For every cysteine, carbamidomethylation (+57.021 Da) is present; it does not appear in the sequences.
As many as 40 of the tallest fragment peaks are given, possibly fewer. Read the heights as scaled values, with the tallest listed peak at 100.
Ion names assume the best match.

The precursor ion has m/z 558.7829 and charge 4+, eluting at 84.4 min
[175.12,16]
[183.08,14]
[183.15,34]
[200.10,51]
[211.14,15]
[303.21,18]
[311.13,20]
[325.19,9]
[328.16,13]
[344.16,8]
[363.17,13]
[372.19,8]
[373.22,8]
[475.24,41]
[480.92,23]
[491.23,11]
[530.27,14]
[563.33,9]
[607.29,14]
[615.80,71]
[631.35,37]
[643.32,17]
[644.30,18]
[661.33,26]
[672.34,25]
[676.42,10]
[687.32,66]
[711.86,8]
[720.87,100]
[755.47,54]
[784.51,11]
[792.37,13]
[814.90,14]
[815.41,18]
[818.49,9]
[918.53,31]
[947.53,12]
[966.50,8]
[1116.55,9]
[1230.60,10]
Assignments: 720.87: y12++ | 615.80: y10++ | 687.32: y5 | 200.10: b2 | 475.24: y3 | 183.15: internal PI-CO | 661.33: b6 | 672.34: y11++ | 480.92: y12+++ | 311.13: b3-NH3 | 644.30: b6-NH3 | 815.41: y6 | 643.32: b6-H2O | 175.12: y1 | 211.14: internal PI | 814.90: y14++ | 530.27: y8++ | 183.08: b2-NH3 | 607.29: y10-NH3++ | 328.16: b3 | 792.37: b7 | 363.17: internal AQY | 491.23: b4 | 1230.60: y10 | 325.19: internal PIN | 1116.55: b10 | 711.86: y12-H2O++ | 344.16: y5++ | 373.22: internal PFK
Best hit: QAQYLGMPINGPFKPDHYR
Confidence in the match: 0.99
Alternatives: none
Precursor mass error: +3.5 ppm
Intensity explained: 77%
Backbone bonds with an ion: 14 of 18
Neutral mass: 2231.102 Da
Residues whose order the peaks leave open: Q1-A2, P12-F13, P15-D16, H17-Y18

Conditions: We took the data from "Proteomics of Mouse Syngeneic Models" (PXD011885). The analysed material came from Mus musculus. Peptides were generated by digestion with trypsin. Instrument: Q Exactive, HCD.